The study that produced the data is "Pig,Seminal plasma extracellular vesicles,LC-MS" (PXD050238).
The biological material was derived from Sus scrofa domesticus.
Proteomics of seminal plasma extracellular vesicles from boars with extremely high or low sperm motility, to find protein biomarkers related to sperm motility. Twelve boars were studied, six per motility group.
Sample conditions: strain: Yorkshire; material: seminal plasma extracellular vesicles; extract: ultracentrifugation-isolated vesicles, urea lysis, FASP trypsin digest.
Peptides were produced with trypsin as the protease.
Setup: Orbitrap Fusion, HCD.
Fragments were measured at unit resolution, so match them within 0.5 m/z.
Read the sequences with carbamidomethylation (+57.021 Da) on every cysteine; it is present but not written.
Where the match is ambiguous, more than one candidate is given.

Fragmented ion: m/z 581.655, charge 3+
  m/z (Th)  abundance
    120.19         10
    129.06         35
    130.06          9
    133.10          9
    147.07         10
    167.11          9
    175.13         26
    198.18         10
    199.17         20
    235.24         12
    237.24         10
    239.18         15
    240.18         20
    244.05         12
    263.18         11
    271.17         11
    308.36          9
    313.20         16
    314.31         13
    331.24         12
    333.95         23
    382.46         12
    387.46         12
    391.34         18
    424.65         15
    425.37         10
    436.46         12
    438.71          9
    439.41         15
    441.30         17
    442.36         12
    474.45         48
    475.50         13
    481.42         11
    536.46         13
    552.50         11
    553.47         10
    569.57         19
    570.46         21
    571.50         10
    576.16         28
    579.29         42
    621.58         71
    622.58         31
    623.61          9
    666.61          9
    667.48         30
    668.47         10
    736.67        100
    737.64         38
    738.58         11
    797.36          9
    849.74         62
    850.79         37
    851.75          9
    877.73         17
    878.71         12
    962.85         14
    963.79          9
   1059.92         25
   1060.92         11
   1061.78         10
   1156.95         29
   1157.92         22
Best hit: QSDQKPPLLDFSVLR
Estimated confidence: 0.99
Chemical formula: C78H127N21O24; Calculated mass: 1741.9363 Da; Share of listed intensity explained: 56%; Neutral mass: 1741.943 Da
Peak labels: 120.19 -> immonium F | 331.24 -> b3 | 382.46 -> b7-H2O++ | 387.46 -> y3 | 391.34 -> b7++ | 425.37 -> y7++ | 474.45 -> y4 | 475.50 -> y4 13C | 569.57 -> b5-H2O | 579.29 -> y10++ | 621.58 -> y5 | 622.58 -> y5 13C | 666.61 -> b6-H2O | 667.48 -> b6-NH3 | 668.47 -> b6-NH3 13C | 736.67 -> y6 | 737.64 -> y6 13C | 849.74 -> y7 | 850.79 -> y7 13C | 962.85 -> y8 | 963.79 -> y8 13C | 1059.92 -> y9 | 1060.92 -> y9 13C | 1156.95 -> y10 | 1157.92 -> y10 13C